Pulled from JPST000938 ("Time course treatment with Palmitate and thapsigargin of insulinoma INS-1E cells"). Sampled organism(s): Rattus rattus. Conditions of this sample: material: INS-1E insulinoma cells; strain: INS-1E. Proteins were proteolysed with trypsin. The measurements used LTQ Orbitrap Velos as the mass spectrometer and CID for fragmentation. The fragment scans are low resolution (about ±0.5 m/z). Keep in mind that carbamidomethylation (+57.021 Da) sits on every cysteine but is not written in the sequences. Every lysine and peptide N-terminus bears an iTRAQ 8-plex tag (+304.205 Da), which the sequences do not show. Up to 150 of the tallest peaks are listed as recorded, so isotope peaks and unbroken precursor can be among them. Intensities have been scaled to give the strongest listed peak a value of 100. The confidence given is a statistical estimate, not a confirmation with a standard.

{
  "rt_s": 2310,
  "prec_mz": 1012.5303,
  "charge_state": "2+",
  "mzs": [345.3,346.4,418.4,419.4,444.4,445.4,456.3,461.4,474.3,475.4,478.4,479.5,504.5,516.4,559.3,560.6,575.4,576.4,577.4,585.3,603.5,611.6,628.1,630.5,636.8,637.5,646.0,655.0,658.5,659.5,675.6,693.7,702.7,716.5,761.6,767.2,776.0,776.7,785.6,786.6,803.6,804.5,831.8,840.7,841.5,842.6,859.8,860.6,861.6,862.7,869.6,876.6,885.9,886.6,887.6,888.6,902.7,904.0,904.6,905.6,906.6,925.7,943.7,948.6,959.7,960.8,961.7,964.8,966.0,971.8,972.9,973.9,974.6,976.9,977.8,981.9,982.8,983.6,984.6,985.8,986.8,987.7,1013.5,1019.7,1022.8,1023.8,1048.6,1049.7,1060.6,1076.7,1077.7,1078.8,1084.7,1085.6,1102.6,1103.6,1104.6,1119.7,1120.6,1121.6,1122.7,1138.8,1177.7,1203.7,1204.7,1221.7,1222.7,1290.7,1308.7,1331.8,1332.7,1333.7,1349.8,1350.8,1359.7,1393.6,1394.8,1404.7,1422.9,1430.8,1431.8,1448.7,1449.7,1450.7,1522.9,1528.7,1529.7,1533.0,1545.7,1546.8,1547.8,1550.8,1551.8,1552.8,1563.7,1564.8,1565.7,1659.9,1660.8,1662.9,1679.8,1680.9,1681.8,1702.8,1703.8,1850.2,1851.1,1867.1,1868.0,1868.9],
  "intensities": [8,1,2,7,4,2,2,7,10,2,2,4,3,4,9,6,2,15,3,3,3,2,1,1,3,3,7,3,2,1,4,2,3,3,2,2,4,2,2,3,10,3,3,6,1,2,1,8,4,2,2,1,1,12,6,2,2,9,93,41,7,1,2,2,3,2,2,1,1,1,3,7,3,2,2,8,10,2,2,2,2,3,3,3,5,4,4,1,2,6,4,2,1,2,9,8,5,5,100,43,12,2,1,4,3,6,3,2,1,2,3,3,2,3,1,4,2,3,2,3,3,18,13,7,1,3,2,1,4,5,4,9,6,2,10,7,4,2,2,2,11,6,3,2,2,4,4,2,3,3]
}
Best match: RDVQTTDTSIEELGR
How sure: secure, 99%
Lower-ranked matches: -
Modified residues: only the fixed ones; Calculated monoisotopic mass: 2023.0489 Da; Bond coverage: 8 of 14; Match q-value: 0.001; Order taken from the database: V3-T5, D7-S9, L13-R15
Ion assignments: 345.3 y3, 461.4 b1, 474.3 y4, 475.4 y4 M+1, 559.3 b2-NH3, 576.4 b2, 577.4 b2 M+1, 585.3 y5-H2O, 603.5 y5, 716.5 y6, 803.6 b4 or y7, 886.6 b5-H2O, 904.6 b5 or y8, 987.7 b6-H2O, 1019.7 y9, 1102.6 b7-H2O, 1120.6 y10, 1121.6 y10 M+1, 1332.7 y12-NH3, 1404.7 b10-NH3, 1430.8 y13-H2O, 1448.7 y13, 1449.7 y13 M+1, 1545.7 y14-H2O, 1546.8 y14-NH3, 1547.8 y14-NH3 M+1, 1550.8 b11, 1551.8 b11 M+1, 1563.7 y14, 1564.8 y14 M+1, 1679.8 b12, 1680.9 b12 M+1